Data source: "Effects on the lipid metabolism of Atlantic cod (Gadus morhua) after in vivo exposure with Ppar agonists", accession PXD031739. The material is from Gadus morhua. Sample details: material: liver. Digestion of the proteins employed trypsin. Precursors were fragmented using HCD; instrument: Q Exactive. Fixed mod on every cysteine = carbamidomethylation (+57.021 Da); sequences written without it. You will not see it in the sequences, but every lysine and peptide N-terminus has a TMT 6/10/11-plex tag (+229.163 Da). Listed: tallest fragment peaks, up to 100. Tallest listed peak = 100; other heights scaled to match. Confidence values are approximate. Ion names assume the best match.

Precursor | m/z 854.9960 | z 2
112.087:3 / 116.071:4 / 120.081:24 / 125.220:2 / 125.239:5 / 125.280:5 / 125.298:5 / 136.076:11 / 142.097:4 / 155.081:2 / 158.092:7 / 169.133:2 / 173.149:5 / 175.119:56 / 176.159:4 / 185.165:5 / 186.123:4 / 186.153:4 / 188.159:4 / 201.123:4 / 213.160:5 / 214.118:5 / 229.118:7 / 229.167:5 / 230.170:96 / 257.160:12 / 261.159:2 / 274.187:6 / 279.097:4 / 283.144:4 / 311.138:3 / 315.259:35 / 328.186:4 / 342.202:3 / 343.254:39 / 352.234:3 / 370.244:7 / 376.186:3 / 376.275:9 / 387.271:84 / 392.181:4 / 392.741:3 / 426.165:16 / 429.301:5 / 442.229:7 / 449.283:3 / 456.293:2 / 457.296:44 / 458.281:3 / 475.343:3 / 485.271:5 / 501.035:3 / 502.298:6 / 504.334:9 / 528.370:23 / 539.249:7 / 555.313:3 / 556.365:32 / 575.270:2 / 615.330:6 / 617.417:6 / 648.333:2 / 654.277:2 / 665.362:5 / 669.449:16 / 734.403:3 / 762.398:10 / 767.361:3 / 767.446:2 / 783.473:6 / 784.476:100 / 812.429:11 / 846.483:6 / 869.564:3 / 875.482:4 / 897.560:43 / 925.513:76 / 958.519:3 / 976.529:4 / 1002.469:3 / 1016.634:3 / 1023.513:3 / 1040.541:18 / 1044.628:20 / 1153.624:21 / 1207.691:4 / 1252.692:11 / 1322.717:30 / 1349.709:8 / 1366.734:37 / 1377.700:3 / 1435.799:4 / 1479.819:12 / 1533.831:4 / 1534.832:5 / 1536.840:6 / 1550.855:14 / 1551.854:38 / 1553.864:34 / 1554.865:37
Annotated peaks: 175.119 y1 +R | 274.187 y2 +V | 387.271 y3 +L | 502.298 y4 +D | 665.362 y5 +Y | 812.429 y6 +F | 925.513 y7 +I | 1040.541 y8 +D | 1153.624 y9 +L | 1252.692 y10 +V | 1366.734 y11 +N | 343.254 b1 +I | 457.296 b2 +N | 556.365 b3 +V | 669.449 b4 +L | 784.476 b5 +D | 897.560 b6 +I | 1044.628 b7 +F | 1207.691 b8 +Y | 1322.717 b9 +D | 1435.799 b10 +L | 158.092 y1-17 | 257.160 y2-17 | 370.244 y3-17 | 485.271 y4-17 | 648.333 y5-17 | 1023.513 y8-17 | 1349.709 y11-17 | 767.446 b5-17 | 315.259 a1 | 429.301 a2 | 528.370 a3 | 869.564 a6 | 1016.634 a7 | 846.483 precursor-17^2 | 185.165 int. VL-28 | 186.123 int. NV-28 | 201.123 int. LD-28 | 213.160 int. VL | 214.118 int. NV | 229.118 int. LD | 261.159 int. IF | 279.097 int. YD | 283.144 int. FY-28 | 311.138 int. FY | 328.186 int. VLD | 342.202 int. LDI | 376.186 int. DIF | 392.181 int. YDL | 426.165 int. FYD | 442.229 int. NVLD | 539.249 int. DIFY | 112.087 Imm-R-17 | 120.081 Imm-F | 136.076 Imm-Y | 230.170 intact tag
Candidate: INVLDIFYDLVR, probability 99%
Modifications: only the fixed ones
Formula: C78[13C]4H130N17[15N]O21
Matched intensity: 77%
Cleavages seen: 11 of 11
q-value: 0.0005
Protein: small monomeric GTPase (LOC115557768, A0ABZ3NPP3)
Residues: 152-163
Species: Gadus morhua